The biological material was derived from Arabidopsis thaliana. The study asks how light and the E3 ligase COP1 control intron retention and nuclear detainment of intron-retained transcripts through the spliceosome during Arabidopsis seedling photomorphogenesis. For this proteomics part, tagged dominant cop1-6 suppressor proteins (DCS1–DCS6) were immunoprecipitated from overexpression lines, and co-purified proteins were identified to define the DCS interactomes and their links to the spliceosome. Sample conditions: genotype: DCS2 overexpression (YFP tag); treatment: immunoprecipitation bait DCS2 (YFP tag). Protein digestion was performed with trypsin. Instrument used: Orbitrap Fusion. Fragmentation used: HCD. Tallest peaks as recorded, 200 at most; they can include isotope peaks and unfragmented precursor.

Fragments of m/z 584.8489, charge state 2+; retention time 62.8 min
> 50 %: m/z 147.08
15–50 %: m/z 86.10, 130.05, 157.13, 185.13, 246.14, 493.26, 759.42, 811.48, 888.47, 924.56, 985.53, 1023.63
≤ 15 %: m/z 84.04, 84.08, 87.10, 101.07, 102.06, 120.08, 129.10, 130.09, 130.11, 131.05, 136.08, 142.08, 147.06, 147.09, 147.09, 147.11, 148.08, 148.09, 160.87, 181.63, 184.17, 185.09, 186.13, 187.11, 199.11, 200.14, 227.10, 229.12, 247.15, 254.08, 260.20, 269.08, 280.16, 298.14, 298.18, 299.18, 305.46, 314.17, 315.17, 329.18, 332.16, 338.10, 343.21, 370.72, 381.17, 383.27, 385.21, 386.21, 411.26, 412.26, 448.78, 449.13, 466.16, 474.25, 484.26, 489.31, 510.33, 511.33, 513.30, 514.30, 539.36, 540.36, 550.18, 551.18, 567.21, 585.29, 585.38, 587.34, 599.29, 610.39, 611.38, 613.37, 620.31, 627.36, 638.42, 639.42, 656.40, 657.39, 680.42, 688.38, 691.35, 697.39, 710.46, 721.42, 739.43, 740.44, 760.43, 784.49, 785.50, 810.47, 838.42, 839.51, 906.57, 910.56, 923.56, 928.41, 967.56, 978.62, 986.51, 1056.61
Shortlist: {"LAEAKPSLLVQ": 0.99}
Mods: none | Formula: C53H93N13O16 | Calculated monoisotopic mass: 1167.6863 Da | Precursor error: -2.6 ppm | Bonds covered: 8 of 10 | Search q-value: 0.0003 | Species: Arabidopsis thaliana | Measured neutral mass: 1167.683 Da | Residues whose order the peaks leave open: L1-A2, P6-S7
Fragment assignments: 84.04 imm. E-H2O; 84.08 imm. K-NH3; 86.10 imm. L/I; 87.10 imm. L/I isotope; 101.07 imm. Q; 102.06 imm. E; 130.05 y1-NH3; 131.05 y1-NH3 isotope; 147.08 y1; 157.13 a2; 185.13 b2; 186.13 b2 isotope; 229.12 y2-NH3; 246.14 y2; 247.15 y2 isotope; 280.16 internal PSL-H2O; 298.18 internal PSL; 299.18 internal PSL isotope; 314.17 b3; 329.18 internal EAK; 385.21 b4; 386.21 b4 isotope; 411.26 internal PSLL; 412.26 internal PSLL isotope; 510.33 internal PSLLV; 513.30 b5; 514.30 b5 isotope; 656.40 y6; 697.39 b7; 784.49 y7; 810.47 b8; 923.56 b9; 967.56 y9-NH3